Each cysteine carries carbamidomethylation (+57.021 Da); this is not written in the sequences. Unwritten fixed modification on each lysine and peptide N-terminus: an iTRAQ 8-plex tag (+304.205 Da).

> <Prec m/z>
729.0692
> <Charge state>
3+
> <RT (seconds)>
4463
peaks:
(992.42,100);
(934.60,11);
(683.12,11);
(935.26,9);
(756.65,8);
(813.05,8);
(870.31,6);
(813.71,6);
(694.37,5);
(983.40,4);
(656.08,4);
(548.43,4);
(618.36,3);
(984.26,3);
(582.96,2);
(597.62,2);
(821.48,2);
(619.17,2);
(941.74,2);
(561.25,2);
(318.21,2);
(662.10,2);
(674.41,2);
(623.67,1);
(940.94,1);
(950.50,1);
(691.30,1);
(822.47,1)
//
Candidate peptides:
1) SKLNLAEFLNEDPS - almost certain
Monoisotopic mass: 2184.1888 Da
Mass error: -1.4 ppm
Share of listed intensity explained: 75%
Bond coverage: 8 of 13
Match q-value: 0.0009
Residues the ladder does not order: S1-L5, P13-S14
Explained peaks: y_3 (318.21); b_5++ (582.96); y_6 (674.41); b_7++ (683.12); b_8++ (756.65); b_9++ (813.05); y_7 (821.48); y_7 isotope (822.47); b_10++ (870.31); b_11++ (934.60); y_8 (950.50); b_12++ (992.42)

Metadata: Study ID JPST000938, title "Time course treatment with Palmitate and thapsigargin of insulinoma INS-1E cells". Taxon: Rattus rattus. Conditions of this sample: material: INS-1E insulinoma cells; strain: INS-1E. Digestion was done with trypsin. Spectra from LTQ Orbitrap Velos, fragmentation method CID. The fragment scans are low resolution (about ±0.5 m/z).